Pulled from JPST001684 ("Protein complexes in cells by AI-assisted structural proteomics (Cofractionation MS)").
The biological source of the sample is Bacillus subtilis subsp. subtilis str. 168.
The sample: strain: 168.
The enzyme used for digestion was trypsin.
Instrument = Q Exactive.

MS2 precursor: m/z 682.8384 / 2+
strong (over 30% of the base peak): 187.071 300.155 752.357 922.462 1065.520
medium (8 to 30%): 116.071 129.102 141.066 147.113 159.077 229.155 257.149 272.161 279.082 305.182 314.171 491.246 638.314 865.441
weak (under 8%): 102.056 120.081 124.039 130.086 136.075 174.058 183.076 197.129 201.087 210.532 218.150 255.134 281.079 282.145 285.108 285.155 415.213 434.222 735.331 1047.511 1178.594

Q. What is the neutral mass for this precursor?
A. The calculation (m/z − 1.00728) × 2 returns 1363.662 Da.

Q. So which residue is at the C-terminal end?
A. K = lysine.

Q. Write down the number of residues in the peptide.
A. Residue count: 13.

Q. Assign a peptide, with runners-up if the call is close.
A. GELE(me)GINFGESAK (prob. 90%)

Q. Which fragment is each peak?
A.
922.462: y9
187.071: b2
300.155: b3
752.357: y7
1065.520: y10
229.155: int. LE(me)-28
491.246: y5
159.077: a2
305.182: y3
638.314: y6
257.149: int. LE(me)
865.441: y8
147.113: y1
314.171: int. LE(me)G
129.102: y1-18
272.161: a3
201.087: int. E(me)G
735.331: y7-17
120.081: immonium F
183.076: int. E(me)G-18
434.222: y4
130.086: y1-17
218.150: y2
282.145: b3-18
1047.511: y10-18
285.155: int. GIN
102.056: immonium E

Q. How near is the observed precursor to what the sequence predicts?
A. m/z (calc) = 682.8383; error = +0.2 ppm.